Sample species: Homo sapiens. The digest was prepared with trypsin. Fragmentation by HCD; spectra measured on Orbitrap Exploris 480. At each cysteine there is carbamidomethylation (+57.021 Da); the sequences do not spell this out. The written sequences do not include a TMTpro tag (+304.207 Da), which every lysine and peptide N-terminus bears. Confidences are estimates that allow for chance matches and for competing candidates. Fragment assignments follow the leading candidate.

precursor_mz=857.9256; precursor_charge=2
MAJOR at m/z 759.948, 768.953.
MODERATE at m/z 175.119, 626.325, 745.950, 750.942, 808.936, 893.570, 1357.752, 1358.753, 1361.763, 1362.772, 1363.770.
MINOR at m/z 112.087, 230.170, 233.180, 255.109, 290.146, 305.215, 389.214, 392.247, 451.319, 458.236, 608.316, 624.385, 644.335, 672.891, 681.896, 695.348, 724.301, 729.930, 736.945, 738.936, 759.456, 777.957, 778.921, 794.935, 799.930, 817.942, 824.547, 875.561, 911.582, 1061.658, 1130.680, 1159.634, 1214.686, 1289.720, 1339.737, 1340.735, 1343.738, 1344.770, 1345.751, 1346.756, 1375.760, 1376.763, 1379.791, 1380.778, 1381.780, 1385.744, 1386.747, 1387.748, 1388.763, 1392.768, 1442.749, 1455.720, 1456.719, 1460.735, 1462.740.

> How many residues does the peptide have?
9 residues.

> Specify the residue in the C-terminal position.
R, that is, arginine.

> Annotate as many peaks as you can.
immonium R-NH3 112.087, y1 175.119, y2 290.146, cleaved tag 305.215, y3 389.214, b1 392.247, y4-H3PO4 458.236, y6-H3PO4 626.325, y6 724.301, precursor-H3PO4^2 808.936, b2 824.547, b3-H3PO4 893.570, b5-H3PO4 1061.658, b5 1159.634, b8-H3PO4 1442.749

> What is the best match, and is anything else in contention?
SKS[+79.9663]PAS[+79.9663]VDR (prob. 99%)

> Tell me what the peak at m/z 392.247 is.
m/z 392.247 is due to b1, that is, the first residue (S), charge 1+.

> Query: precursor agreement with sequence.
Theory gives m/z 857.9247; the error is then +1.0 ppm.

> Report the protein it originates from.
Serine/arginine-rich splicing factor 5 (SRSF5, Q13243), residues 248 to 256.